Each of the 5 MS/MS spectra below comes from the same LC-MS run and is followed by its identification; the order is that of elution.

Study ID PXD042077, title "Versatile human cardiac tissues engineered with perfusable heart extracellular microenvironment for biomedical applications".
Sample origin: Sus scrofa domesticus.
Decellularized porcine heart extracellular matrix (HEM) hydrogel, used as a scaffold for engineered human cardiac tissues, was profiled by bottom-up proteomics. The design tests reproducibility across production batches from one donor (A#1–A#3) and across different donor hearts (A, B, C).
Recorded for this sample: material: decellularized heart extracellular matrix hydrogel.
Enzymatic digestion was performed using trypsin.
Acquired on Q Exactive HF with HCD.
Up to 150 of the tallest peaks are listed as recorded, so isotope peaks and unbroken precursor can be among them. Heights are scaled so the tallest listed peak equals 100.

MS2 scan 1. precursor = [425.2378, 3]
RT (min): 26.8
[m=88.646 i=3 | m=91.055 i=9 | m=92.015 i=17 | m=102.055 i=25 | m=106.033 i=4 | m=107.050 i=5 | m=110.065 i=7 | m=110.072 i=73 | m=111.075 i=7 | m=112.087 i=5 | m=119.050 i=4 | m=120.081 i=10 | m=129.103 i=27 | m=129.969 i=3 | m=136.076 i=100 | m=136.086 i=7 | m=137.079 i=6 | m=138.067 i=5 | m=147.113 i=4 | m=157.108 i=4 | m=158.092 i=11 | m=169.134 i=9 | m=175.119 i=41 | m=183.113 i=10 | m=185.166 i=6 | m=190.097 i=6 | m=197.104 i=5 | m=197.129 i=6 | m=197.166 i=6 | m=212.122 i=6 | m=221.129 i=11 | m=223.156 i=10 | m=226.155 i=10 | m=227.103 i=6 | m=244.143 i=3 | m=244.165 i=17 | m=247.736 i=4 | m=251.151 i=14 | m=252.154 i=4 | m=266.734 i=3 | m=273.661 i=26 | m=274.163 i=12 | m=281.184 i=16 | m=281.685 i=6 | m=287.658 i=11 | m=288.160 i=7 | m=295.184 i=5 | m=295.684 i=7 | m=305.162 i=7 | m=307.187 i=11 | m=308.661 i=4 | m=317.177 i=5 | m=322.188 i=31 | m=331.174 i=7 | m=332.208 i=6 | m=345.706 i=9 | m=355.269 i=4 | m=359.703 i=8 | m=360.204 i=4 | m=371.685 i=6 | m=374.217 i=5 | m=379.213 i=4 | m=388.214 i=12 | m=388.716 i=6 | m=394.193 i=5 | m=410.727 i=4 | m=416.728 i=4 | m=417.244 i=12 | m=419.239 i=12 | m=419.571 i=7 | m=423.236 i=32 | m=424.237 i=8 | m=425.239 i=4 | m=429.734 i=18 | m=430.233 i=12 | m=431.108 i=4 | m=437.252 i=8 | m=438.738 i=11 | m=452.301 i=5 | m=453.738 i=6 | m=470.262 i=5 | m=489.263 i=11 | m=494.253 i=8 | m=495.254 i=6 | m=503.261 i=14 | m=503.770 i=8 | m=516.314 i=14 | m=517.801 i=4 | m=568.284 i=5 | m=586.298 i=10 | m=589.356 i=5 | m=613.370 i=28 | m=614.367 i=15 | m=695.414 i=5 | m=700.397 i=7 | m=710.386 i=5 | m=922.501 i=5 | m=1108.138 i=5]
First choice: HLVSHSPVLER - 99%
Error: -1.8 ppm | Order taken from the database: H1-L2, V3-S4, L9-E10
Interpreted peaks: 102.055 [Imm-E], 110.072 [Imm-H], 111.075 [Imm-H 13C], 112.087 [Imm-R-NH3], 157.108 [y1-H2O], 158.092 [y1-NH3], 175.119 [y1], 223.156 [a2], 251.151 [b2], 252.154 [b2 13C], 287.658 [b5++], 288.160 [b5++ 13C], 307.187 [y5++], 331.174 [b6++], 332.208 [b3-H2O], 410.727 [y7-NH3++], 417.244 [y3], 419.239 [y7++], 425.239 [p+++], 437.252 [b4], 453.738 [y8-H2O++], 503.770 [y9-NH3++], 516.314 [y4], 613.370 [y5], 700.397 [y6]

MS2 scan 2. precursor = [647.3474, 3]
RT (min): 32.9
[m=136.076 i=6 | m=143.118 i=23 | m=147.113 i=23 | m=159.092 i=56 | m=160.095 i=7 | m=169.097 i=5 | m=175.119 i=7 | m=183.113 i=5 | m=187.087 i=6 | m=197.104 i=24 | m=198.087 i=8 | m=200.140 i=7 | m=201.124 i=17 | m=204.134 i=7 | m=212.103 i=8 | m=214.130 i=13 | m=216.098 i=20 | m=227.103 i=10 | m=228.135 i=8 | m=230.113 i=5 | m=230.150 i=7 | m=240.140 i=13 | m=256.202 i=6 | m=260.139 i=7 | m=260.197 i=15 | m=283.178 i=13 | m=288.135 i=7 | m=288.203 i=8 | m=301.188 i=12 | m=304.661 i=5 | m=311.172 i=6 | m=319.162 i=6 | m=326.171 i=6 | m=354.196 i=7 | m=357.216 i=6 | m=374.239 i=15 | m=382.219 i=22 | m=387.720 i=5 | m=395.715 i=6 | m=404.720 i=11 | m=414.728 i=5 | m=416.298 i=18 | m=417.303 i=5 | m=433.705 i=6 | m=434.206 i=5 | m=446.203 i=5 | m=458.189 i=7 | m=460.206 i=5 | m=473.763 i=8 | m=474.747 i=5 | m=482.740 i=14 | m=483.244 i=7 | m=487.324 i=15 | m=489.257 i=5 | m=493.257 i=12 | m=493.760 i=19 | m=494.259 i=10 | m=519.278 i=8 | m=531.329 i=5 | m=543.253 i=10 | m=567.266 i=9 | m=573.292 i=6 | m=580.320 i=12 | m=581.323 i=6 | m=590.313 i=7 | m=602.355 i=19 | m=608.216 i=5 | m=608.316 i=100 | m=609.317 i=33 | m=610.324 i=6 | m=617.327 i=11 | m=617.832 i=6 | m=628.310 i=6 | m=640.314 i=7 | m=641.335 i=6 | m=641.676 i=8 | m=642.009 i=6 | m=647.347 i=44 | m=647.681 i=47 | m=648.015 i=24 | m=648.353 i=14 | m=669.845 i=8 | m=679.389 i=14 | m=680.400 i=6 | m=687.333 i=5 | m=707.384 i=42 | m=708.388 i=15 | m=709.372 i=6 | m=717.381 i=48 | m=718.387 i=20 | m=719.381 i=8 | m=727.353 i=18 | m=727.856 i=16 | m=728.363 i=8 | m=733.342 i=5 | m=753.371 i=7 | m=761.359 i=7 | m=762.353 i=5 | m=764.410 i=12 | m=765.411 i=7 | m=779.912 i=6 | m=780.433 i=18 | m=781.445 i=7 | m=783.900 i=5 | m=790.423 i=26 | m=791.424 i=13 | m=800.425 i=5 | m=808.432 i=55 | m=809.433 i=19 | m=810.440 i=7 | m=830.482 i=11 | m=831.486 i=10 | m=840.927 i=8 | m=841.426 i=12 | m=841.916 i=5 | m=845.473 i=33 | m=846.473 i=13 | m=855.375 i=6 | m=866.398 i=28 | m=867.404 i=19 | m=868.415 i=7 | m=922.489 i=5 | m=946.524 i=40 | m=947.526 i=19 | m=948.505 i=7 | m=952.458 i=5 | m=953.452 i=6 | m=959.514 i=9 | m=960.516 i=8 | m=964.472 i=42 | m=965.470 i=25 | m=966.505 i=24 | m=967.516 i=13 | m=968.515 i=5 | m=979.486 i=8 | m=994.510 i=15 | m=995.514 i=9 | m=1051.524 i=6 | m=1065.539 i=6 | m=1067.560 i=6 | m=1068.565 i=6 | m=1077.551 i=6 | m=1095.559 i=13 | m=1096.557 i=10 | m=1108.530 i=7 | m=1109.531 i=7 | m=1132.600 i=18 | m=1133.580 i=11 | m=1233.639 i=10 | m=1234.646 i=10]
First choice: GRPAPEVTWTKDDINLK - 99%
Error: +2.1 ppm | Order taken from the database: G1-R2, P3-A4
Interpreted peaks: 147.113 [y1], 159.092 [Imm-W], 160.095 [Imm-W 13C], 169.097 [int(PA)], 183.113 [int(VT-H2O)], 197.104 [b2-NH3], 200.140 [int(IN-CO)], 201.124 [int(VT)], 214.130 [b2], 227.103 [int(PE)], 228.135 [int(IN)], 230.150 [int(TK)], 240.140 [b5++], 260.139 [int(TW-CO)], 260.197 [y2], 288.135 [int(TW)], 304.661 [b6++], 326.171 [int(PEV)], 354.196 [b7++], 357.216 [y3-NH3], 374.239 [y3], 382.219 [b4], 395.715 [b8-H2O++], 404.720 [b8++], 414.728 [y7-NH3++], 458.189 [int(DDIN)], 460.206 [int(TKDD)], 473.763 [y8++], 487.324 [y4], 494.259 [int(PAPEV)], 580.320 [a6], 581.323 [a6 13C], 602.355 [y5], 608.316 [b6], 609.317 [b6 13C], 610.324 [b6 13C2], 617.327 [y10++], 617.832 [y10++ 13C], 641.676 [p-NH3+++], 642.009 [p-NH3+++ 13C], 647.347 [p+++], 647.681 [p+++ 13C], 648.015 [p+++ 13C2], 648.353 [p+++ 13C3], 669.845 [b12++], 679.389 [a7], 707.384 [b7], 708.388 [b7 13C], 717.381 [y6], 718.387 [y6 13C], 727.353 [b13++], 727.856 [b13++ 13C], 728.363 [b13++ 13C2], 779.912 [y13++], 780.433 [a8], 783.900 [b14++], 790.423 [b8-H2O], 791.424 [b8-H2O 13C], 808.432 [b8], 809.433 [b8 13C], 810.440 [b8 13C2], 840.927 [b15++], 841.426 [b15++ 13C], 845.473 [y7], 846.473 [y7 13C], 946.524 [y8], 947.526 [y8 13C], 994.510 [b9], 995.514 [b9 13C], 1067.560 [a10], 1068.565 [a10 13C], 1077.551 [b10-H2O], 1095.559 [b10], 1096.557 [b10 13C], 1132.600 [y9], 1233.639 [y10], 1234.646 [y10 13C]

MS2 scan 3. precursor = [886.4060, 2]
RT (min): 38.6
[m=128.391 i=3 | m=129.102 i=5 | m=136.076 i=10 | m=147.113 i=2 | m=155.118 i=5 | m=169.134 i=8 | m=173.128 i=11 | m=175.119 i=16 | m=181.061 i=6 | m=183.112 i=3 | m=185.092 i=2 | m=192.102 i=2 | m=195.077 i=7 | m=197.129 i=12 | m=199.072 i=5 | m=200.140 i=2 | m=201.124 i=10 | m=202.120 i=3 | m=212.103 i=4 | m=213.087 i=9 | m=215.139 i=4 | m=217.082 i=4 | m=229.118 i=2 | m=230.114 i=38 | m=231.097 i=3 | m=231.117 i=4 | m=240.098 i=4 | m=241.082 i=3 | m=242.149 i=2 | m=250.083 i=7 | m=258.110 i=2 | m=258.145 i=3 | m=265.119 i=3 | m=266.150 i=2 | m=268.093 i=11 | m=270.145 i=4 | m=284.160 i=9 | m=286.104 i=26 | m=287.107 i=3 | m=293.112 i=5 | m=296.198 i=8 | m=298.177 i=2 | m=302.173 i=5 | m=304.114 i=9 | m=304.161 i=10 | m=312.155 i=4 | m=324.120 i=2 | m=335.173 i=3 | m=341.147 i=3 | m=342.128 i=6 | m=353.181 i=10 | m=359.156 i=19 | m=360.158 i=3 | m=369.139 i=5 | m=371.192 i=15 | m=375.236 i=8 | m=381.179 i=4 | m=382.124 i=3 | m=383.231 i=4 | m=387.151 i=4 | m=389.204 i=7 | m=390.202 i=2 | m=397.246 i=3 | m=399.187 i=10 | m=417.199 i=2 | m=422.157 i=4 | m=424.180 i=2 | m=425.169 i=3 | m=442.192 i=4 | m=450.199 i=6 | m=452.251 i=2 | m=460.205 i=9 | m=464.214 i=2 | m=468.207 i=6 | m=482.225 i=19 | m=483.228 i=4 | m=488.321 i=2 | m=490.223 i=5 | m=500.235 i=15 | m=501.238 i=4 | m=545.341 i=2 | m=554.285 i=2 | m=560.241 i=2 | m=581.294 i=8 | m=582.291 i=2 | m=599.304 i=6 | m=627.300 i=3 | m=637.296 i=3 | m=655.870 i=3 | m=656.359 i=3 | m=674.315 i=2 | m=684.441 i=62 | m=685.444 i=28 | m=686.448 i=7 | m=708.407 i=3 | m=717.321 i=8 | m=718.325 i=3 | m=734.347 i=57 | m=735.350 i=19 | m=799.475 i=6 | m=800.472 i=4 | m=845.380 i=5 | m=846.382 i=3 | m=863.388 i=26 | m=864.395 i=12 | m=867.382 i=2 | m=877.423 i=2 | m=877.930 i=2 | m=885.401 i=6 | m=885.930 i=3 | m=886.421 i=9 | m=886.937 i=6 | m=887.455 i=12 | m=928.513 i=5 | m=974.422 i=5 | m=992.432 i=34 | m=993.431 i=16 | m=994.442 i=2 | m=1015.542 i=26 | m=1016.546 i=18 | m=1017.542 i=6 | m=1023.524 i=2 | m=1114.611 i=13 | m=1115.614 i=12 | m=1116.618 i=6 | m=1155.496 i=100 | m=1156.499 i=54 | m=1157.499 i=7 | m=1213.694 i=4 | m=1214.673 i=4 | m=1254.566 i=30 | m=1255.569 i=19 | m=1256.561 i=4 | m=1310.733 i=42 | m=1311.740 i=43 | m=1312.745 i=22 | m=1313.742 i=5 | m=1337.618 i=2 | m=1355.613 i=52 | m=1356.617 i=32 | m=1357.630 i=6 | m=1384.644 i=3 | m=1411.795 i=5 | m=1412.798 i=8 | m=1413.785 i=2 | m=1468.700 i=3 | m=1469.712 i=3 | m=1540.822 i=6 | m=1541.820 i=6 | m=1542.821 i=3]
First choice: ESSITVYEEPFGEER - 99%
Error: +1.5 ppm | Order taken from the database: E1-S2, G12-E13
Interpreted peaks: 136.076 [Imm-Y], 173.128 [int(SI-CO)], 175.119 [y1], 183.112 [int(SI-H2O)], 197.129 [int(IT-H2O)], 199.072 [b2-H2O], 201.124 [int(SI)], 215.139 [int(IT)], 217.082 [b2], 265.119 [int(YE-CO)], 284.160 [int(SIT-H2O)], 286.104 [b3-H2O], 287.107 [b3-H2O 13C], 293.112 [int(YE)], 302.173 [int(SIT)], 304.114 [b3], 304.161 [y2], 389.204 [a4], 399.187 [b4-H2O], 417.199 [b4], 422.157 [int(YEE)], 490.223 [y4], 500.235 [b5-H2O], 501.238 [b5-H2O 13C], 599.304 [b6-H2O], 637.296 [y5], 717.321 [y6-NH3], 718.325 [y6-NH3 13C], 734.347 [y6], 735.350 [y6 13C], 845.380 [y7-H2O], 846.382 [y7-H2O 13C], 863.388 [y7], 864.395 [y7 13C], 974.422 [y8-H2O], 992.432 [y8], 993.431 [y8 13C], 994.442 [y8 13C2], 1155.496 [y9], 1156.499 [y9 13C], 1157.499 [y9 13C2], 1254.566 [y10], 1255.569 [y10 13C], 1355.613 [y11], 1356.617 [y11 13C], 1357.630 [y11 13C2], 1468.700 [y12], 1469.712 [y12 13C]

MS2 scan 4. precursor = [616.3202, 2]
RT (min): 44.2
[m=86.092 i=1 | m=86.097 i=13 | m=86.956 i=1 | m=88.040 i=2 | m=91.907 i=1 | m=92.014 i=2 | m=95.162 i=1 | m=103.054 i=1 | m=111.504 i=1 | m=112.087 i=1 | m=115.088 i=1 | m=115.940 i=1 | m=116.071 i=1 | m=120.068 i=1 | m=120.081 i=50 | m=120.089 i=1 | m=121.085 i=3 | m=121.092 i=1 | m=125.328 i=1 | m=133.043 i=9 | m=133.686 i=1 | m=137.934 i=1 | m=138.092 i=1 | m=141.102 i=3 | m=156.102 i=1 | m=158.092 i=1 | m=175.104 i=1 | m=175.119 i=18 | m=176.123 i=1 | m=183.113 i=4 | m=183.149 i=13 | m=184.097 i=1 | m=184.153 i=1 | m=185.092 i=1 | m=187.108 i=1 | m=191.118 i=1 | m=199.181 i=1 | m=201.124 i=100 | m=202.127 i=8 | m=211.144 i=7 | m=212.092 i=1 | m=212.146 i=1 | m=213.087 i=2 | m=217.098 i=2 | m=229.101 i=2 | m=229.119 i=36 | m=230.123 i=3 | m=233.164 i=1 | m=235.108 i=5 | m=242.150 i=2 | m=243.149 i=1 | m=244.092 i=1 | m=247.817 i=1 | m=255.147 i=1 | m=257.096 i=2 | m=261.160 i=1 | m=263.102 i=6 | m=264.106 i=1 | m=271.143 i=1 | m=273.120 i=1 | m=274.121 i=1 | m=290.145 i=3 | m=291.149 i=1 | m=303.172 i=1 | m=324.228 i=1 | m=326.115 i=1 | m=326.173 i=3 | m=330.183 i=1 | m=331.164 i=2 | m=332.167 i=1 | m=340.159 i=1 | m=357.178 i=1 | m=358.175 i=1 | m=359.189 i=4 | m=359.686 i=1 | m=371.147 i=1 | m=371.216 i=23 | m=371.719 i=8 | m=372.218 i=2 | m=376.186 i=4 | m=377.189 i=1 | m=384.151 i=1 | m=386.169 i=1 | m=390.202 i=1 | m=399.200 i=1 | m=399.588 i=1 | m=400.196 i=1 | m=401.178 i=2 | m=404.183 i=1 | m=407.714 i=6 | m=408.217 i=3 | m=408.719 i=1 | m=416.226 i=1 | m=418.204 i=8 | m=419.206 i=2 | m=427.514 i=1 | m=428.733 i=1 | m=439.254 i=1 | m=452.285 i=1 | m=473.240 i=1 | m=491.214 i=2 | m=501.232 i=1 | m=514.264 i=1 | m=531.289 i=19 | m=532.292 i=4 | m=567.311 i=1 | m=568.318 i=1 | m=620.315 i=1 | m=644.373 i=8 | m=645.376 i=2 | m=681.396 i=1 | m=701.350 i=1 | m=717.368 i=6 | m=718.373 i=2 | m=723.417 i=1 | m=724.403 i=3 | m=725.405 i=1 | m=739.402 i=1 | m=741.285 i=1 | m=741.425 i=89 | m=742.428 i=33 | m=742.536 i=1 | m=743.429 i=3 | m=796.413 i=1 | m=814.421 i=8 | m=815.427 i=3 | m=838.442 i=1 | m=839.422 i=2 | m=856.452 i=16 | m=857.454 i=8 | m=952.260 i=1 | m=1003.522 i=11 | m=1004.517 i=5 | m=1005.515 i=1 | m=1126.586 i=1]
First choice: DLFDPIIQDR - 99%
Error: +1.1 ppm | Protein: Creatine kinase M-type (CKM, Q5XLD3) | Order taken from the database: D1-L2
Interpreted peaks: 86.097 [Imm-L/I], 88.040 [a1], 112.087 [Imm-R-NH3], 120.081 [Imm-F], 121.085 [Imm-F 13C], 158.092 [y1-NH3], 175.119 [y1], 176.123 [y1 13C], 183.149 [int(PI-CO)], 184.153 [int(PI-CO) 13C], 185.092 [int(DP-CO)], 201.124 [a2], 202.127 [a2 13C], 211.144 [int(PI)], 212.146 [int(PI) 13C], 213.087 [int(DP)], 229.119 [b2], 230.123 [b2 13C], 233.164 [int(LF-CO)], 235.108 [int(FD-CO)], 242.150 [int(IQ)], 244.092 [int(QD)], 261.160 [int(LF)], 263.102 [int(FD)], 264.106 [int(FD) 13C], 273.120 [y2-NH3], 290.145 [y2], 291.149 [y2 13C], 324.228 [int(PII)], 326.173 [int(DPI)], 357.178 [int(IQD)], 358.175 [b3-H2O], 371.216 [y6++], 371.719 [y6++ 13C], 372.218 [y6++ 13C2], 376.186 [b3], 377.189 [b3 13C], 400.196 [y3-H2O], 401.178 [y3-NH3], 418.204 [y3], 419.206 [y3 13C], 428.733 [y7++], 439.254 [int(DPII)], 452.285 [int(PIIQ)], 473.240 [int(LFDP)], 491.214 [b4], 514.264 [y4-NH3], 531.289 [y4], 532.292 [y4 13C], 567.311 [int(PIIQD)], 568.318 [int(PIIQD) 13C], 644.373 [y5], 645.376 [y5 13C], 701.350 [b6], 723.417 [y6-H2O], 724.403 [y6-NH3], 725.405 [y6-NH3 13C], 741.425 [y6], 742.428 [y6 13C], 743.429 [y6 13C2], 838.442 [y7-H2O], 839.422 [y7-NH3], 856.452 [y7], 857.454 [y7 13C], 1003.522 [y8], 1004.517 [y8 13C], 1005.515 [y8 13C2]

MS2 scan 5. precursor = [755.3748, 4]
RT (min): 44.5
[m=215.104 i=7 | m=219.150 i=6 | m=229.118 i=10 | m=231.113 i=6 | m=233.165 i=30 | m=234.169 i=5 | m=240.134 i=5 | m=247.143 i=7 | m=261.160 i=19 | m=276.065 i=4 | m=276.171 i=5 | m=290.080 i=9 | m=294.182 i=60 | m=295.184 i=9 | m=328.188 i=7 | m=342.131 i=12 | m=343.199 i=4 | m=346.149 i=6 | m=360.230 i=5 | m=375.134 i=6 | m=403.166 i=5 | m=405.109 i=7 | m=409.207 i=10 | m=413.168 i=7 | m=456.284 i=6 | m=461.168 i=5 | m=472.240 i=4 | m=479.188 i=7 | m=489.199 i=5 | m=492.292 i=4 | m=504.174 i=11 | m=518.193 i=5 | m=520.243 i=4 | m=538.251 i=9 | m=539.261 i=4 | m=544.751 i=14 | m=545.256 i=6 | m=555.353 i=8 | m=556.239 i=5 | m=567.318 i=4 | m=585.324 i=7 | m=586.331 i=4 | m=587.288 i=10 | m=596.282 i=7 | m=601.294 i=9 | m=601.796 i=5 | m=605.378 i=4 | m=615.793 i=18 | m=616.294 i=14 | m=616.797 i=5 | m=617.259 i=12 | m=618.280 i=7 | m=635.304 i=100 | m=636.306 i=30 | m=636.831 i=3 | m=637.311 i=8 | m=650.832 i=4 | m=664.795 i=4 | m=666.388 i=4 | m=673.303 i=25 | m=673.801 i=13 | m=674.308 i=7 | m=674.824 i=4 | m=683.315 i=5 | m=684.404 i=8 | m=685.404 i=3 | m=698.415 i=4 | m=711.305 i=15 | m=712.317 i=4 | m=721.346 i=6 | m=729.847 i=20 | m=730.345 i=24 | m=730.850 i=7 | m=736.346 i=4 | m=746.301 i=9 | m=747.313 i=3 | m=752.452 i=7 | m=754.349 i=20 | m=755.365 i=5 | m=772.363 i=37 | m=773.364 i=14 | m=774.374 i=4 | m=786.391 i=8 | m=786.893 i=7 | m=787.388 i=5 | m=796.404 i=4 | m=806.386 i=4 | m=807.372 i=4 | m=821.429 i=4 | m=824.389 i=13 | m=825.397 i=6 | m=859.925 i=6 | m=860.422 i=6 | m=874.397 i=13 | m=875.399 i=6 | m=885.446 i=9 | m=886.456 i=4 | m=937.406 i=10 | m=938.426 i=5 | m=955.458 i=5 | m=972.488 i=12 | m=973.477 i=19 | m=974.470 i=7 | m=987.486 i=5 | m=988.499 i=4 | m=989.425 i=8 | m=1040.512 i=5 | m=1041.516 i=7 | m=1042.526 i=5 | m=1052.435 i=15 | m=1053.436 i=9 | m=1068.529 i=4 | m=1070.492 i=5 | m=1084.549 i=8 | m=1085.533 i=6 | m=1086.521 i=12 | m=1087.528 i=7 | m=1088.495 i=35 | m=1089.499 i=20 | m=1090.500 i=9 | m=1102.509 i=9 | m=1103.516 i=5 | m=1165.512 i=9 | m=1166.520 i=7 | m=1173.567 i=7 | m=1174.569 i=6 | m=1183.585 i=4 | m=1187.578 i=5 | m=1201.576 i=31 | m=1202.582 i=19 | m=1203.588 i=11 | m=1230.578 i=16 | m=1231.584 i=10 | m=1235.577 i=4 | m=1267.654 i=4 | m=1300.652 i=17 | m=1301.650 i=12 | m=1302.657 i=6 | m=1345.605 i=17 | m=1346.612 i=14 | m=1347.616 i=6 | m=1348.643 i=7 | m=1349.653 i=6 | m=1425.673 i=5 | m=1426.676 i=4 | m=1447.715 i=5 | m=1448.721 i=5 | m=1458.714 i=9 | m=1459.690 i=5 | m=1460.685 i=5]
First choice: VDC[Carbamidomethyl]EIEKVDLVFLLDGSNSIHPEDFK - 99%
Error: +0.3 ppm | Order taken from the database: V1-D2, F25-K26
Interpreted peaks: 215.104 [b2], 219.150 [int(VF-CO)], 229.118 [int(DL)], 233.165 [int(FL-CO)], 234.169 [int(FL-CO) 13C], 247.143 [int(VF)], 261.160 [int(FL)], 276.065 [int(DC[Carbamidomethyl])], 276.171 [y2-H2O], 290.080 [int(C[Carbamidomethyl]E)], 294.182 [y2], 295.184 [y2 13C], 328.188 [int(VDL)], 342.131 [int(PED)], 343.199 [int(KVD)], 360.230 [int(LVF)], 375.134 [b3], 403.166 [int(C[Carbamidomethyl]EI)], 405.109 [int(DC[Carbamidomethyl]E)], 409.207 [y3], 456.284 [int(KVDL)], 472.240 [int(EKVD)], 479.188 [int(HPED)], 489.199 [int(PEDF)], 504.174 [b4], 518.193 [int(DC[Carbamidomethyl]EI)], 520.243 [y4-H2O], 538.251 [y4], 544.751 [b9++], 545.256 [b9++ 13C], 587.288 [y10++], 601.294 [b10++], 601.796 [b10++ 13C], 615.793 [y11++], 616.294 [y11++ 13C], 616.797 [y11++ 13C2], 617.259 [b5], 618.280 [y5-NH3], 635.304 [y5], 636.306 [y5 13C], 637.311 [y5 13C2], 650.832 [b11++], 664.795 [y12-NH3++], 673.303 [y12++], 673.801 [y12++ 13C], 674.308 [y12++ 13C2], 729.847 [y13++], 730.345 [y13++ 13C], 730.850 [y13++ 13C2], 746.301 [b6], 772.363 [y6], 773.364 [y6 13C], 774.374 [y6 13C2], 786.391 [y14++], 786.893 [y14++ 13C], 787.388 [y14++ 13C2], 859.925 [y15++], 860.422 [y15++ 13C], 874.397 [b7], 875.399 [b7 13C], 885.446 [y7], 886.456 [y7 13C], 955.458 [b8-H2O], 972.488 [y8], 973.477 [b8], 1070.492 [b9-H2O], 1086.521 [y9], 1087.528 [y9 13C], 1088.495 [b9], 1089.499 [b9 13C], 1090.500 [b9 13C2], 1173.567 [y10], 1174.569 [y10 13C], 1201.576 [b10], 1202.582 [b10 13C], 1203.588 [b10 13C2], 1230.578 [y11], 1231.584 [y11 13C], 1300.652 [b11], 1301.650 [b11 13C], 1302.657 [b11 13C2], 1345.605 [y12], 1346.612 [y12 13C], 1347.616 [y12 13C2], 1447.715 [b12], 1448.721 [b12 13C]